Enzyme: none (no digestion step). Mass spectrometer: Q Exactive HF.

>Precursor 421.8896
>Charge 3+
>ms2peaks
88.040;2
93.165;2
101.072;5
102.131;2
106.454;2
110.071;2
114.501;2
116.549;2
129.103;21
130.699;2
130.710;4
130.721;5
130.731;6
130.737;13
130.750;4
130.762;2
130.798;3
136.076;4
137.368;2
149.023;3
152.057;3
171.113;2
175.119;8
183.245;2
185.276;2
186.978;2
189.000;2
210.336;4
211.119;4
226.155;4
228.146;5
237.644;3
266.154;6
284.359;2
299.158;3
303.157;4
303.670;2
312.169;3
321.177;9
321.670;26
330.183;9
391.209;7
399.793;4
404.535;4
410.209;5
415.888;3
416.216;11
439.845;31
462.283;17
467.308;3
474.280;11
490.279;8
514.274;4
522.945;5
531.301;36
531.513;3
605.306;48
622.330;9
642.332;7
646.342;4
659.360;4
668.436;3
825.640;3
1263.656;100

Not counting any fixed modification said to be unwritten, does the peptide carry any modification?
No, none.

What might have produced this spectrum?
ARYVDQGGNKR - near certain

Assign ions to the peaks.
88.040 → D immonium
101.072 → Q immonium
136.076 → Y immonium
175.119 → y1
211.119 → b2-NH3
228.146 → b2
237.644 → y4^2
266.154 → y5^2
303.157 → b5^2
321.670 → y6-NH3^2
330.183 → y6^2
391.209 → b3
415.888 → precursor-H2O^3
416.216 → precursor-NH3^3
462.283 → a4
474.280 → y4
490.279 → b4
514.274 → y5-NH3
531.301 → y5
605.306 → b5
642.332 → y6-NH3
659.360 → y6
1263.656 → precursor

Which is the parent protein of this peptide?
Ribonucleoside-diphosphate reductase large subunit (RRM1, P23921), residues 283 to 293.

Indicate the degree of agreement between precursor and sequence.
The computed m/z is 421.8899; the error is therefore -0.8 ppm.

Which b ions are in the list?
b2, b3, b4 and b5.